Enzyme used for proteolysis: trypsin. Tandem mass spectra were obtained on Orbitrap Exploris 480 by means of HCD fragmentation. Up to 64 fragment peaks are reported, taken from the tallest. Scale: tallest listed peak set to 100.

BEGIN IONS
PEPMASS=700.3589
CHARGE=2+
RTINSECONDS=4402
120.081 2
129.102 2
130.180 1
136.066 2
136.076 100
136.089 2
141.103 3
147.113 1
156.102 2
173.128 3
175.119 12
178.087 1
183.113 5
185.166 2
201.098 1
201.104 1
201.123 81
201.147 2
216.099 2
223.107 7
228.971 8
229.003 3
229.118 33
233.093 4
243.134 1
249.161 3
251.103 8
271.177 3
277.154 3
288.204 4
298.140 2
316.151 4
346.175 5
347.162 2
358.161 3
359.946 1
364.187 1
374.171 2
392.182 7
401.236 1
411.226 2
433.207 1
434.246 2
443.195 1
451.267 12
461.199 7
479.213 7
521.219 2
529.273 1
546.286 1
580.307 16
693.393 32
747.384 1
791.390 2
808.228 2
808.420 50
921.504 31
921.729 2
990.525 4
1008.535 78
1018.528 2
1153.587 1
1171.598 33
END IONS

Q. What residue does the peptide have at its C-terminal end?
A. Arginine, i.e. R.

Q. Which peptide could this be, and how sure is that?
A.
1. DLYSLDIEYLR	high

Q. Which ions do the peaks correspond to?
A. 175.119 (y1 +R), 288.204 (y2 +L), 451.267 (y3 +Y), 580.307 (y4 +E), 693.393 (y5 +I), 808.420 (y6 +D), 921.504 (y7 +L), 1008.535 (y8 +S), 1171.598 (y9 +Y), 229.118 (b2 +DL), 392.182 (b3 +Y), 479.213 (b4 +S), 271.177 (y2-NH3), 791.390 (y6-NH3), 990.525 (y8-H2O), 1153.587 (y9-H2O), 374.171 (b3-H2O), 461.199 (b4-H2O), 201.123 (a2), 364.187 (a3), 223.107 (int YS-CO), 233.093 (int YS-H2O), 243.134 (int IE), 249.161 (int LY-CO), 251.103 (int YS), 277.154 (int LY), 298.140 (int SLD-H2O), 316.151 (int SLD), 358.161 (int DIE), 136.076 (Y immonium)

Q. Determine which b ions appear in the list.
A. b2, b3 and b4.